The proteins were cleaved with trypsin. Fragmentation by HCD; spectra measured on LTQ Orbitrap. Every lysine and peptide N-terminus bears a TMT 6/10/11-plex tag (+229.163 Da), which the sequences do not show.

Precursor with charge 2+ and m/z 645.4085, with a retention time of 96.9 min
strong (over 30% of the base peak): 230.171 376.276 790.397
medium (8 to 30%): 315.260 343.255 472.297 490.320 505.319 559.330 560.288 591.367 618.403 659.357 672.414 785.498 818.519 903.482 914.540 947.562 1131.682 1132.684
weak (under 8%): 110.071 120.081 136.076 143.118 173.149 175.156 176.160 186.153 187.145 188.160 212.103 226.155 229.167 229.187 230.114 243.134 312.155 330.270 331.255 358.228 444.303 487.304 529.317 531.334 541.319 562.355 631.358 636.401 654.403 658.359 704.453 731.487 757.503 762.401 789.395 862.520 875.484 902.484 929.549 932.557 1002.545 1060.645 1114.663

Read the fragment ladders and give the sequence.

The precursor has m/z 645.4085 and charge 2+, which gives a neutral mass of 1288.802 Da.

y series, C-terminal residue first, counted from water plus a proton (19.018):
y1 376.276: +357.258 = K(+229.16)
y2 505.319: +129.043 = E
y3 618.403: +113.084 = L/I
y4 731.487: +113.084 = L/I
y5 818.519: +87.032 = S
y6 947.562: +129.043 = E
Intact peptide (MH+) less the final y ion: 342.25 = L/I with the terminal +229.16

Stepping through the b ions from the N-terminus, beginning from a proton (1.007):
b1 343.255: +342.248 = L/I with the terminal +229.16
b2 472.297: +129.042 = E
b3 559.330: +87.033 = S
b4 672.414: +113.084 = L/I
b5 785.498: +113.084 = L/I
b6 914.540: +129.042 = E
(MH+ - H2O) less the final b ion: 357.26 = K(+229.16)

The peptide LESLLEK is the match, with a theoretical mass of 1288.801 Da. The mass differences alone cannot distinguish L from I.

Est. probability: 99%
Interpreted peaks: 230.171 = whole tag, 376.276 = y1, 472.297 = b2, 672.414 = b4, 559.330 = b3, 343.255 = b1, 618.403 = y3, 505.319 = y2, 785.498 = b5, 315.260 = a1, 914.540 = b6, 947.562 = y6, 818.519 = y5, 444.303 = a2, 731.487 = y4, 531.334 = a3, 654.403 = b4-H2O, 929.549 = y6-H2O, 757.503 = a5, 636.401 = precursor-H2O²⁺, 487.304 = y2-H2O, 541.319 = b3-H2O, 243.134 = internal LE
Likely also present: QSDVMIVAGTLTNK (3+), giving 490.320 = y2, 560.288 = b3, 591.367 = y3, 659.357 = b4, 704.453 = y4, 790.397 = b5, 862.520 = y6, 903.482 = b6, 1002.545 = b7